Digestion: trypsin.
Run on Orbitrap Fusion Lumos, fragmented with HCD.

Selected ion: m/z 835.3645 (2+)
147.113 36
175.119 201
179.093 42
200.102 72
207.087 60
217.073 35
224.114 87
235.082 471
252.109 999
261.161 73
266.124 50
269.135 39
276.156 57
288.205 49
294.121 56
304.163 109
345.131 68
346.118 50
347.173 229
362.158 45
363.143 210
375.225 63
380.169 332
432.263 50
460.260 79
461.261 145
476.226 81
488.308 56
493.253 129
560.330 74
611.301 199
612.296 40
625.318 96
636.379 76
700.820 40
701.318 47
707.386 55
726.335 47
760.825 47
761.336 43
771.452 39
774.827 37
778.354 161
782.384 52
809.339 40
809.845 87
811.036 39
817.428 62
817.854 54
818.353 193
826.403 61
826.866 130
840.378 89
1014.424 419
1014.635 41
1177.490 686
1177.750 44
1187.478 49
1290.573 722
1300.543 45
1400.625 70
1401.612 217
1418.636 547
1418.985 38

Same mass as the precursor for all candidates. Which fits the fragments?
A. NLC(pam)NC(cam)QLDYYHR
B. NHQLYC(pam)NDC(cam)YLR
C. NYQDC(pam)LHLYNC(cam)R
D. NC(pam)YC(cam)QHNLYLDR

It's B: NHQLYC(pam)NDC(cam)YLR.

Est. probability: 0.90
Peak assignments:
ion	m/z
y1	175.12
y2	288.21
y4	611.30
y5	726.34
y6	840.38
y7	1014.42
y8	1177.49
y9	1290.57
y10	1418.64
y11²⁺	778.35
b2	252.11
b3	380.17
b4	493.25
y10-H2O	1400.63
y10-NH3	1401.61
y10-H2O²⁺	700.82
y10-NH3²⁺	701.32
b2-NH3	235.08
b3-H2O	362.16
b3-NH3	363.14
b4-NH3	476.23
a2	224.11
precursor-NH3²⁺	826.87